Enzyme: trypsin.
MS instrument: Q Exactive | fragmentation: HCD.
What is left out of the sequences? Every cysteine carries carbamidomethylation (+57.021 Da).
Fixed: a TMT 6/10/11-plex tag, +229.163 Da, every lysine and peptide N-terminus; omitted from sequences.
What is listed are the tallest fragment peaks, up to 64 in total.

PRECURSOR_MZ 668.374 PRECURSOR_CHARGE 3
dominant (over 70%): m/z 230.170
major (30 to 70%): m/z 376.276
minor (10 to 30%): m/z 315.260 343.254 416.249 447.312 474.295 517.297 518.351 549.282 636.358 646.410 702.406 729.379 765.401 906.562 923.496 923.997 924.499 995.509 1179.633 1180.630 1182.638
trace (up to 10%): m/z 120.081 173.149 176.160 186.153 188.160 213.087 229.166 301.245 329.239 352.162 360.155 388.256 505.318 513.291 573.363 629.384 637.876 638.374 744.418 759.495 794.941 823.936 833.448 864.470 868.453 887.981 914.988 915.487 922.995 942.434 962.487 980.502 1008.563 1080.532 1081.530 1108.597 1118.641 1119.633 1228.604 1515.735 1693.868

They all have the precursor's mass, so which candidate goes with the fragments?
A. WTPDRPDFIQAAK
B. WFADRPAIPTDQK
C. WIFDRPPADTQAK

Select A (WTPDRPDFIQAAK). Count the b and y ions that match: 12 for A, 2 for B and 3 for C.

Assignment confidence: confident, 99%
Ions assigned: 230.170 tag ion; 376.276 y1; 549.282 b7^2; 517.297 b2; 646.410 y4; 518.351 y3; 416.249 b1; 906.562 y6; 447.312 y2; 729.379 b4; 868.453 b5-NH3; 638.374 y9^2 M+1; 120.081 immonium F; 388.256 a1; 759.495 y5; 1119.633 y8 M+1; 637.876 y9^2; 1080.532 b7-NH3; 1118.641 y8; 360.155 int. PDF; 629.384 y4-NH3